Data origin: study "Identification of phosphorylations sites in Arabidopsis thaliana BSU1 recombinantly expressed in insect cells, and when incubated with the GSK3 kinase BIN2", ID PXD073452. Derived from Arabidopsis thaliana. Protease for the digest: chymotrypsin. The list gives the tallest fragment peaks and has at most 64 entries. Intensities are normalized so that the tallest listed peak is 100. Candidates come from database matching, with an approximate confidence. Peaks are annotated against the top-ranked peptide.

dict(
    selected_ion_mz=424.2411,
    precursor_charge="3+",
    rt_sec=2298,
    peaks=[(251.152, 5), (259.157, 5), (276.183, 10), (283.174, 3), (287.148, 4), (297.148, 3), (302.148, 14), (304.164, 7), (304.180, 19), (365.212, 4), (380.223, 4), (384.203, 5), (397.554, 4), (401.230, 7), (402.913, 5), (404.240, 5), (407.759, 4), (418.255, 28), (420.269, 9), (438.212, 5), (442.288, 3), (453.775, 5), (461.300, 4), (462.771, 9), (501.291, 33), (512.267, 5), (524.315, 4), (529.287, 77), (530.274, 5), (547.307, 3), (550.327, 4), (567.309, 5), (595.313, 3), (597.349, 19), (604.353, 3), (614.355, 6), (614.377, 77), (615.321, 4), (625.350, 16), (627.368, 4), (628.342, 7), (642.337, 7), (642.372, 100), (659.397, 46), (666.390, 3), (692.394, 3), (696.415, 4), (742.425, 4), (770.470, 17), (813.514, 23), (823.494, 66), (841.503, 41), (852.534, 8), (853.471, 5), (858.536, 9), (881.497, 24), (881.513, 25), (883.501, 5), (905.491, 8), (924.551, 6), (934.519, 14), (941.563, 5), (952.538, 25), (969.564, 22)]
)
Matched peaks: 302.148 (y2+ +PW), 742.425 (y6+), 304.180 (b2+ +RF), 401.230 (b3+ +P), 529.287 (b4+ +Q), 642.372 (b5+ +I), 770.470 (b6+ +K), 841.503 (b7+ +A), 969.564 (b8+ +Q), 287.148 (b2-NH3+), 384.203 (b3-NH3+), 512.267 (b4-NH3+), 625.350 (b5-NH3+), 823.494 (b7-H2O+), 952.538 (b8-NH3+), 276.183 (a2+), 501.291 (a4+), 614.377 (a5+), 813.514 (a7+), 941.563 (a8+), 666.390 (PQIKAQ internal)
What it could be:
* RFPQIKAQPW, probability 0.75
* something unlisted, probability 0.25